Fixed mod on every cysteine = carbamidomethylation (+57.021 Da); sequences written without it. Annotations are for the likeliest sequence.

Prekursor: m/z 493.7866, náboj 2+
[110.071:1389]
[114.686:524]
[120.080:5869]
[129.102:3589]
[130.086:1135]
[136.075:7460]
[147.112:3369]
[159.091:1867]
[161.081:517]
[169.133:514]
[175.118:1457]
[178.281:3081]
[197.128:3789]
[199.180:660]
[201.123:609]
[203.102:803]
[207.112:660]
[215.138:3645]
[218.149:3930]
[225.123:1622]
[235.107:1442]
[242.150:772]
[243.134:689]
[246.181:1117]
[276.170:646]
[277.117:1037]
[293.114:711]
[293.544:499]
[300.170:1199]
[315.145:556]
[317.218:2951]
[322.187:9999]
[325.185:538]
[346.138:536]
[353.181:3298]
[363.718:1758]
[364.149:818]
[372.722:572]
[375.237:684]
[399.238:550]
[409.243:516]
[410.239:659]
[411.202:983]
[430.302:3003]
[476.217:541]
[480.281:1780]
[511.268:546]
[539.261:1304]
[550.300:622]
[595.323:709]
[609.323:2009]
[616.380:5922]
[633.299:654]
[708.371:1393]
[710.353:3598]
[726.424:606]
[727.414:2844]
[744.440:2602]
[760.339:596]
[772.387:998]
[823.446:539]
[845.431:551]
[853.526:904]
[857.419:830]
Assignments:
ion	m/z
y5	616.380
y2	218.149
a2	215.138
y1-H2O	129.102
y1	147.112
b3-H2O	353.181
y4	430.302
y3	317.218
y6-NH3	727.414
y6	744.440
Imm-W	159.091
b2-H2O	225.123
b4-H2O	539.261
y1-NH3	130.086
b2	243.134
y2-NH3	201.123
y6^2	372.722
internal WLV	399.238
Interpretation: ELQWLVAK 0.99
Modified residues: none
Calculated monoisotopic mass: 985.5597 Da
Precursor error: -1.0 ppm
Bonds covered: 6 of 7
Protein match: Protein unc-13 homolog D (UNC13D, Q70J99)
Species: Homo sapiens
Neutral mass: 985.559 Da
Order not shown by the fragments: E1-L2

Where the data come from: Sample organism: Homo sapiens. The sample: strain: U2OS; material: cells; genotype: overexpression of TMEM55B-GFP; extract: GFP immunoprecipitation, gel bands. Peptides were produced with trypsin as the protease. Fragmentation by HCD; spectra measured on Orbitrap Fusion Lumos.